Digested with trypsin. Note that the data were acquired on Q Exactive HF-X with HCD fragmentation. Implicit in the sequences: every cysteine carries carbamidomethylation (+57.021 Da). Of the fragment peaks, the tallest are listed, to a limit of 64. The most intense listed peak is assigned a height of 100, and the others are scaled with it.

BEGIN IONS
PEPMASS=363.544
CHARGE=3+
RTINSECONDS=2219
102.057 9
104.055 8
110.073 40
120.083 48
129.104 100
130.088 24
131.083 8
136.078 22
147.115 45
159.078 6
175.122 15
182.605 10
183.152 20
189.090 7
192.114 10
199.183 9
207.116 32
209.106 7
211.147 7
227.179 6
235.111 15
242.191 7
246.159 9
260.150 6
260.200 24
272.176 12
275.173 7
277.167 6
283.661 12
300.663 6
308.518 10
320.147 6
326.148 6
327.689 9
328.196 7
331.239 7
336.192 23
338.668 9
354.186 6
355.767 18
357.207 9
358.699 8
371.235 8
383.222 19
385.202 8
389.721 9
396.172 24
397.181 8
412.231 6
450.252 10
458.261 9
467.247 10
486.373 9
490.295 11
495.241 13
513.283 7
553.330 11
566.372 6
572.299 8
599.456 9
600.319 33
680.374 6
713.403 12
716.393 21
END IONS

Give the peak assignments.
147.12 y_1; 260.20 y_2; 490.30 y_4; 716.39 y_6; 358.70 y_6 2+; 242.19 b_2; 129.10 y_1-H2O; 130.09 y_1-NH3; 371.24 y_3-H2O; 102.06 immonium E; 104.06 immonium M

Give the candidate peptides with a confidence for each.
IKMPETEIK
Chance of being right: 99%
Next best: none
Probably co-isolated: VKLTSPIISTHAGK, charge 4, m/z 363.73; its peaks: 275.17 y_3; 513.28 y_5; 600.32 y_6; 713.40 y_7